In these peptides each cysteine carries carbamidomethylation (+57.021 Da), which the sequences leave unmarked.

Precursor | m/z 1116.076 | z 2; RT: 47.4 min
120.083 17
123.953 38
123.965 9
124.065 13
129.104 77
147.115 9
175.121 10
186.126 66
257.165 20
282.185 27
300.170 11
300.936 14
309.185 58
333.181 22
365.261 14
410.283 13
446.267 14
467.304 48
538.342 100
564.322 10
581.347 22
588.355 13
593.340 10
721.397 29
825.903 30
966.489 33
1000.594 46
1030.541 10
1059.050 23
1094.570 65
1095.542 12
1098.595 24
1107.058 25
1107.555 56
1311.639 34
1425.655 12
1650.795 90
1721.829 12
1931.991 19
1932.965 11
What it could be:
- [Carbamyl]-AGKPLAPGANPSYQDGAFLGEK (prob. 70%)
Observed mass: 2230.137 Da
Marked peaks: 120.08 = imm. F, 129.10 = y1-H2O+, 147.12 = y1+, 186.13 = internal-GK, 282.19 = internal-PLA, 300.17 = b3+, 333.18 = y3+, 410.28 = internal-KPLA, 446.27 = y4+, 564.32 = b6-NH3+, 581.35 = b6+, 593.34 = y5+, 721.40 = y7+, 825.90 = y16++, 966.49 = y19++, 1030.54 = y20++, 1059.05 = y21++, 1107.06 = precursor-H2O++, 1107.56 = precursor-NH3++, 1311.64 = y12+, 1650.80 = y16+, 1721.83 = y17+

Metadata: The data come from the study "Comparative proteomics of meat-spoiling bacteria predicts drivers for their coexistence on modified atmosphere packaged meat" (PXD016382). Experimental condition: material: bacterial cells; medium: meat simulation medium; time: exponential growth phase. The protease used was trypsin. Peptides were fragmented with HCD and the spectra were recorded on Q Exactive HF-X.